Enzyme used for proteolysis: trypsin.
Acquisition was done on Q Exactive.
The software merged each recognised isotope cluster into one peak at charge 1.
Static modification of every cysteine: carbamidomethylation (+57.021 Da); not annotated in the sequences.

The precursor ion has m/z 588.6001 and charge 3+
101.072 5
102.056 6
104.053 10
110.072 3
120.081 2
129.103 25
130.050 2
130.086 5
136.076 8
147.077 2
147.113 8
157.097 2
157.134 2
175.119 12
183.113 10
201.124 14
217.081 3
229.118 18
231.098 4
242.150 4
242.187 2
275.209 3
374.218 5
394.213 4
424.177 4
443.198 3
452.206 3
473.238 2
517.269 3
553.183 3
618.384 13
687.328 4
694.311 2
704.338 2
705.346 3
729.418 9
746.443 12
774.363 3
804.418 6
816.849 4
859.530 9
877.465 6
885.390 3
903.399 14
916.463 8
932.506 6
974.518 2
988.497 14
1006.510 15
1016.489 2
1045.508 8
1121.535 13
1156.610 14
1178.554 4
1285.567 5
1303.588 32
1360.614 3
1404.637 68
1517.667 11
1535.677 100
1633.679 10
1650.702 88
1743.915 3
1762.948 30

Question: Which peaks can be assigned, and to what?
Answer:
m/z 175.119: y1
m/z 374.218: y3
m/z 394.213: y6(2+)
m/z 916.463: y7
m/z 1045.508: y8
m/z 1303.588: y10
m/z 1404.637: y11
m/z 1535.677: y12
m/z 1650.702: y13
m/z 229.118: b2
m/z 1285.567: y10-18
m/z 694.311: y11-17(2+)
m/z 1517.667: y12-18
m/z 1633.679: y13-17
m/z 816.849: y13-18(2+)
m/z 443.198: b4-18
m/z 201.124: a2
m/z 231.098: internal TE
m/z 101.072: Imm-Q
m/z 102.056: Imm-E
m/z 104.053: Imm-M

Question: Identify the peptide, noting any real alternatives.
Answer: LDMTEEEERQEAQR (firm)

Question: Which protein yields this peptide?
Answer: PIH1 N-terminal domain-containing protein (Tb10.389.0670, Q388W0), residues 634 to 647.

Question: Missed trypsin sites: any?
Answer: It contains 1, located after R9.

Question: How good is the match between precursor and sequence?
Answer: Theoretical m/z 588.6003; mass error -0.4 ppm.